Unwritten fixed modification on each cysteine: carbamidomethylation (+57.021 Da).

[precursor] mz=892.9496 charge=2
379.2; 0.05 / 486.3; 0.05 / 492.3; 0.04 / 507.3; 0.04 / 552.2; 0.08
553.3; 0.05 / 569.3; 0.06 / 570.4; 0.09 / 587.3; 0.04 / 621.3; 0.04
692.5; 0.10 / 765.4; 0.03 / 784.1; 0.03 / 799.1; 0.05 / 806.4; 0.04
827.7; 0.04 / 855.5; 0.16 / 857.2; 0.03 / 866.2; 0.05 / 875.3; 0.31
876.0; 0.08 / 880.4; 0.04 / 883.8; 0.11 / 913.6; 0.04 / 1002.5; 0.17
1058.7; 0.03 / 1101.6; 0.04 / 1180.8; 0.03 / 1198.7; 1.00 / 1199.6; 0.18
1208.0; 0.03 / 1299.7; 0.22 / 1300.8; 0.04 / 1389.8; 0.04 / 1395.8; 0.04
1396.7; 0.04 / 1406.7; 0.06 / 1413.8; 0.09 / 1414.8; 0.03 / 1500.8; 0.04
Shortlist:
1. IGNSNTPVFYAEIMTK: 99%
Modifications: none
Chemical formula: C80H125N19O25S
Calculated monoisotopic mass: 1783.8815 Da
Mass error: +1.8 ppm
Explained intensity: 75%
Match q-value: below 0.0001
Protein match: Uncharacterized protein (NWMN_1123, A0A0H3KFY5)
Location: 157-172
Species: Staphylococcus aureus
Observed mass: 1783.885 Da
Fragment assignments:
y3	379.2
b5	486.3
y4	492.3
b6-H2O	569.3
b6-NH3	570.4
b6	587.3
y5	621.3
y6	692.5
b8-H2O	765.4
y7	855.5
prec-H2O^2+	883.8
b9-NH3	913.6
y8	1002.5
y9	1101.6
y10-H2O	1180.8
y10	1198.7
y10 M+1	1199.6
y11	1299.7
y11 M+1	1300.8
b13-NH3	1389.8
y12-H2O	1395.8
b13	1406.7
y12	1413.8
y12 M+1	1414.8
y13	1500.8

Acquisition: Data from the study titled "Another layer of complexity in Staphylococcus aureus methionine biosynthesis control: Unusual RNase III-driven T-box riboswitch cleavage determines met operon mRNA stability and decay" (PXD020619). Organism of origin: Staphylococcus aureus subsp. aureus str. Newman. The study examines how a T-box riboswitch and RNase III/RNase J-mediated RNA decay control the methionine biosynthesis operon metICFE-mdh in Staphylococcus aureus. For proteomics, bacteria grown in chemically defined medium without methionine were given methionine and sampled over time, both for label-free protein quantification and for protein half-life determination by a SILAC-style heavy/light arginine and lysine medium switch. Peptides were produced with trypsin as the protease. The peptide ions were fragmented by CID. Fragment masses are of low resolution, good to about 0.5 m/z.